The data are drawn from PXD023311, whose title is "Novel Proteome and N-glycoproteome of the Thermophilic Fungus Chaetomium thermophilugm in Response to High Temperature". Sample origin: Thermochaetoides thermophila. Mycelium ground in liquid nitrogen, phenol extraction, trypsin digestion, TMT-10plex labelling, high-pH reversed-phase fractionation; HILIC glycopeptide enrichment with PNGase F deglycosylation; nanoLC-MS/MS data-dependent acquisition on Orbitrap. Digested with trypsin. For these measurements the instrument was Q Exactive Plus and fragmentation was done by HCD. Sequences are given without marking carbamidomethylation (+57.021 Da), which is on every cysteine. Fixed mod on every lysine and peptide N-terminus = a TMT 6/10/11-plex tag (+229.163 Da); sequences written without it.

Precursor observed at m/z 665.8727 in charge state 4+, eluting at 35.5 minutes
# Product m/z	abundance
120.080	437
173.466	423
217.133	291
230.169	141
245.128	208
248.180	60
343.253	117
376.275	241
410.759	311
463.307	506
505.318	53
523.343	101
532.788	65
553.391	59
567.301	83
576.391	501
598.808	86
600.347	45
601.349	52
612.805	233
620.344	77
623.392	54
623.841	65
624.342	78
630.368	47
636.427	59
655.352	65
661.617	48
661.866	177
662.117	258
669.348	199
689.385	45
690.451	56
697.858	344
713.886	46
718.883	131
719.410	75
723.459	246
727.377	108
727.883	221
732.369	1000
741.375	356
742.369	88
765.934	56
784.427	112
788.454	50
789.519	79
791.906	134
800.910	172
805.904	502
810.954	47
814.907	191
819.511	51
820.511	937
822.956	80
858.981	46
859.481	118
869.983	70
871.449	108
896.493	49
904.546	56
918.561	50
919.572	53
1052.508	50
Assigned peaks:
m/z 376.275: y1 +K
m/z 463.307: y2 +S
m/z 576.391: y3 +L
m/z 723.459: y4 +F
m/z 820.511: y5 +P
m/z 410.759: y5++
m/z 919.572: y6 +V
m/z 343.253: b1 +I
m/z 553.391: b3 +PL
m/z 690.451: b4 +H
m/z 789.519: b5 +V
m/z 904.546: b6 +D
m/z 532.788: b7++ +C
m/z 612.805: b8++ +C
m/z 669.348: b9++ +L
m/z 697.858: b10++ +G
m/z 741.375: b11++ +S
m/z 814.907: b12++ +F
m/z 871.449: b13++ +L
m/z 732.369: b11-H2O++
m/z 805.904: b12-H2O++
m/z 661.617: p-NH3++++
m/z 217.133: internal-PF-CO
m/z 245.128: internal-PF
m/z 120.080: imm(F)
m/z 230.169: cleaved tag
Assignment: IPLHVDCCLGSFLVPFLSK - confident, 99%
Formula: C118[13C]8H200N26[15N]2O30S2 | Theoretical neutral mass: 2659.4636 Da | Intensity explained: 67% | Bonds covered: 17 of 18 | Source protein: sphinganine-1-phosphate aldolase (CTHT_0007890, G0RZW7) | Precursor neutral mass: 2659.462 Da | Order not shown by the fragments: P2-L3